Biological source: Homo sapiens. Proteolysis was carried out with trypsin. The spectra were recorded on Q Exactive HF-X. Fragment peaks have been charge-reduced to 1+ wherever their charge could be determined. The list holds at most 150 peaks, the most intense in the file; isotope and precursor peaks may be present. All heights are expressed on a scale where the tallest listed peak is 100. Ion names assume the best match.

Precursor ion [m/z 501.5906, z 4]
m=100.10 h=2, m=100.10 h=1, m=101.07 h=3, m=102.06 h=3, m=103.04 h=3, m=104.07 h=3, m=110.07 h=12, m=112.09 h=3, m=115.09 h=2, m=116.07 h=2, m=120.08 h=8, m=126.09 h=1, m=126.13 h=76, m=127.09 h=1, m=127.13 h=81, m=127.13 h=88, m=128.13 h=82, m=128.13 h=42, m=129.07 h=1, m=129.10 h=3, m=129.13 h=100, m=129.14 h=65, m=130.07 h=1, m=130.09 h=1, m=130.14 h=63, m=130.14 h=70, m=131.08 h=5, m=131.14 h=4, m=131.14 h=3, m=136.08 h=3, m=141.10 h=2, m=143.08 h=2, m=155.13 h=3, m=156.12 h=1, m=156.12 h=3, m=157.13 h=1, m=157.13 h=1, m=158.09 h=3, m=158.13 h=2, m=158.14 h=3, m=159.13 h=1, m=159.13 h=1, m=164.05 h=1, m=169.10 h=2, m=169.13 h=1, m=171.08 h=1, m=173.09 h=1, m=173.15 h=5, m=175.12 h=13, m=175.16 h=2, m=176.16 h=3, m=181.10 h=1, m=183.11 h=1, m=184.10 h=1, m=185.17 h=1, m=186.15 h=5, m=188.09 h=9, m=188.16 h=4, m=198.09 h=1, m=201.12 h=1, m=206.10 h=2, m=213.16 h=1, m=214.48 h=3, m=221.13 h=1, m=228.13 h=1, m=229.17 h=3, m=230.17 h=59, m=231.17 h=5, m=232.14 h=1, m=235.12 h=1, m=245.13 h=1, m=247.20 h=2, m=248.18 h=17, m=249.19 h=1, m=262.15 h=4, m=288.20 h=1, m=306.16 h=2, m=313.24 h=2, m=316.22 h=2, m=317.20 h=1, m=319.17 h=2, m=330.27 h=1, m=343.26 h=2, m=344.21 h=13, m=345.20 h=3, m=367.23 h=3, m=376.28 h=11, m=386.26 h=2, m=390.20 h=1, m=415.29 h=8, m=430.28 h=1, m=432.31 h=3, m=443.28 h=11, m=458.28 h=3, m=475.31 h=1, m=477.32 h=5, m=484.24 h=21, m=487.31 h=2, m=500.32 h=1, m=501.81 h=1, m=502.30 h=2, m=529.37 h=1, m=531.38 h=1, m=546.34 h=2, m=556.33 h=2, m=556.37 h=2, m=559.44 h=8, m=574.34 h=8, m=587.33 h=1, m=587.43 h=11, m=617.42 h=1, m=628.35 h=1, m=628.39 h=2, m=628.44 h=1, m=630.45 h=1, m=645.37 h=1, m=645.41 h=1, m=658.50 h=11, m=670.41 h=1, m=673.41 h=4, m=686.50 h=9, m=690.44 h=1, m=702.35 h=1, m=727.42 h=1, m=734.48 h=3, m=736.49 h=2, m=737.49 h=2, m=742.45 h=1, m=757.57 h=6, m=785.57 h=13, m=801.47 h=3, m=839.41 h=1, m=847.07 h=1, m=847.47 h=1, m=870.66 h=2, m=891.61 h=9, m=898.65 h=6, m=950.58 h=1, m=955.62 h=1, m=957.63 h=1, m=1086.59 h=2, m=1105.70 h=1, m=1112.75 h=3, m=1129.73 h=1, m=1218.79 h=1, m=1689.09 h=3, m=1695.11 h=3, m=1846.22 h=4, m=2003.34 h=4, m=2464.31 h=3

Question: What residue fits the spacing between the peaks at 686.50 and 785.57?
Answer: It works out to 99.07, which fits valine (V) (residue mass 99.07).

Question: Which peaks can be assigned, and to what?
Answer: 126.13 is reporter, 127.13 is reporter, 127.13 is reporter, 128.13 is reporter, 128.13 is reporter, 129.13 is reporter, 129.14 is reporter, 130.14 is reporter, 130.14 is reporter, 131.14 is reporter, 131.14 is reporter, 230.17 is whole tag, 231.17 is whole tag iso1, 376.28 is y1, 477.32 is y2, 559.44 is a1, 587.43 is b1, 658.50 is a2, 686.50 is b2, 757.57 is a3, 785.57 is b3, 870.66 is a4, 891.61 is y4, 898.65 is b4, 1105.70 is y6, 1112.75 is b6, 1218.79 is y7, 2003.34 is precursor

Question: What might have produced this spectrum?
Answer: (+229.16)-K(+229.16)VVLVDGK(+229.16)TK(+229.16)
Est. probability: 99%

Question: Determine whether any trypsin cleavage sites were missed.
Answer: 2 missed: after K1 and K8.